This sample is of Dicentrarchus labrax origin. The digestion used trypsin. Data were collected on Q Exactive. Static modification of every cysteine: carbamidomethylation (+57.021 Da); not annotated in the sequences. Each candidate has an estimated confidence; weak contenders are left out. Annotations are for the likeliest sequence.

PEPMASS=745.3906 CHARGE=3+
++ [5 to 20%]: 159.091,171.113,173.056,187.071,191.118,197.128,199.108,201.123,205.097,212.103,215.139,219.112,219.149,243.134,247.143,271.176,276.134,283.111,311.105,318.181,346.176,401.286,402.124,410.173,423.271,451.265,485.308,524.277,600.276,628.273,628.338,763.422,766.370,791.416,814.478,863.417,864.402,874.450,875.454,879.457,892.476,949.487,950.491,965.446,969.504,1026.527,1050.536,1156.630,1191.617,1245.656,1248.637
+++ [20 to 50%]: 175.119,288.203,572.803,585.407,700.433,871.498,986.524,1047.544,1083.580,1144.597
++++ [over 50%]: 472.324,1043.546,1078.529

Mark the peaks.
[(175.119, "y1"), (288.203, "y2"), (401.286, "y3"), (472.324, "y4"), (585.407, "y5"), (700.433, "y6"), (814.478, "y7"), (871.498, "y8"), (986.524, "y9"), (1043.546, "y10"), (1156.630, "y11"), (215.139, "b2"), (451.265, "b4"), (791.416, "b7"), (949.487, "b9"), (1078.529, "b10"), (1191.617, "b11"), (1248.637, "b12"), (271.176, "y2-17"), (969.504, "y9-17"), (1026.527, "y10-17"), (197.128, "b2-18"), (874.450, "b8-18"), (423.271, "a4"), (763.422, "a7"), (1050.536, "a10"), (171.113, "int. LG"), (173.056, "int. GN[Deamidated]"), (187.071, "int. GE"), (201.123, "int. TV"), (243.134, "int. EL"), (402.124, "int. N[Deamidated]GND"), (628.273, "int. PGWTGE"), (159.091, "Imm-W"), (875.454, "b8-18 iso1")]

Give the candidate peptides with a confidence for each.
ITVHPGWTGELGN[Deamidated]GNDIAILR (prob. 0.99)

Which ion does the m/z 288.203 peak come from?
m/z 288.203 = y2; the last 2 residues (LR), charge 1+.

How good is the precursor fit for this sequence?
The calculated value is m/z 745.3903, and the resulting error is +0.4 ppm.

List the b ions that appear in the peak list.
b2, b4, b7, b9, b10, b11 and b12.

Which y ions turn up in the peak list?
y1, y2, y3, y4, y5, y6, y7, y8, y9, y10 and y11.